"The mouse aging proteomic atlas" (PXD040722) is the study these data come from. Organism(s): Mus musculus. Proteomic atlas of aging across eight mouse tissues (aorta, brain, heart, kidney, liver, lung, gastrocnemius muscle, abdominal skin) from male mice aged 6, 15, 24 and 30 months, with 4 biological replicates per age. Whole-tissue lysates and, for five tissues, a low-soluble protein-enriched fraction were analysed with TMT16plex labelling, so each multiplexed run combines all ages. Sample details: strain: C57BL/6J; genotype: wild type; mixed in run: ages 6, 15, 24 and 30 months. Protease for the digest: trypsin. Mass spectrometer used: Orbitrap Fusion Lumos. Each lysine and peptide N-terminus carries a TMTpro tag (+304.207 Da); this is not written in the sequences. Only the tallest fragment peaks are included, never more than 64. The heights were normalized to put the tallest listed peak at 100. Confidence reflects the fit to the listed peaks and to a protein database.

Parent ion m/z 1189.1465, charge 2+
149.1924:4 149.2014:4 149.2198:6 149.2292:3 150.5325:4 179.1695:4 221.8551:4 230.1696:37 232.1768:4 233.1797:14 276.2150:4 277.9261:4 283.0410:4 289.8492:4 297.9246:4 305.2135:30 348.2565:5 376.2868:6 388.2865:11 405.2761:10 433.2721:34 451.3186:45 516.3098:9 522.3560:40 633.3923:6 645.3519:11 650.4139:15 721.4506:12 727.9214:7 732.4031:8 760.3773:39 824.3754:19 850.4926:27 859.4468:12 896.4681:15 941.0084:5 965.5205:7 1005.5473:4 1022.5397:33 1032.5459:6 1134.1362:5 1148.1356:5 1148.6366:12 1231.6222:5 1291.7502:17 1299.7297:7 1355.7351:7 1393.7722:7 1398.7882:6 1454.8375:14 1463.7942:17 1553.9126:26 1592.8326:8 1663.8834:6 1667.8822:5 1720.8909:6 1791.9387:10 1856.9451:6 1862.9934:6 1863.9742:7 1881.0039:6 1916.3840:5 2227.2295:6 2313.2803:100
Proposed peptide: QM(+15.99)EDVKGDEAQAK, 99%
Mods: oxidation on M2
Molecular formula: C82[13C]21H172N20[15N]6O34S
Calculated monoisotopic mass: 2376.2777 Da
Share of listed intensity explained: 57%
Bonds covered: 10 of 12
From protein: Cingulin-like protein 1 (Cgnl1, Q6AW69)
Residues: 847-859
Protein's organism: Mus musculus
Precursor neutral mass: 2376.278 Da
Order taken from the database: M2-D4
Annotation: tag ion at 305.2135, a1 at 405.2761, b1 at 433.2721, y1 at 451.3186, b2-CH4SO at 516.3098, y2 at 522.3560, y3-NH3 at 633.3923, b3-CH4SO at 645.3519, y3 at 650.4139, y4 at 721.4506, y8++ at 727.9214, b4-CH4SO at 760.3773, b4 at 824.3754, y5 at 850.4926, b5-CH4SO at 859.4468, y6 at 965.5205, y7 at 1022.5397, b6-CH4SO at 1291.7502, b6 at 1355.7351, y8 at 1454.8375, b8-CH4SO at 1463.7942, y9 at 1553.9126, b9-CH4SO at 1592.8326, b10-CH4SO at 1663.8834, b11-CH4SO at 1791.9387, y12-CH4SO at 1881.0039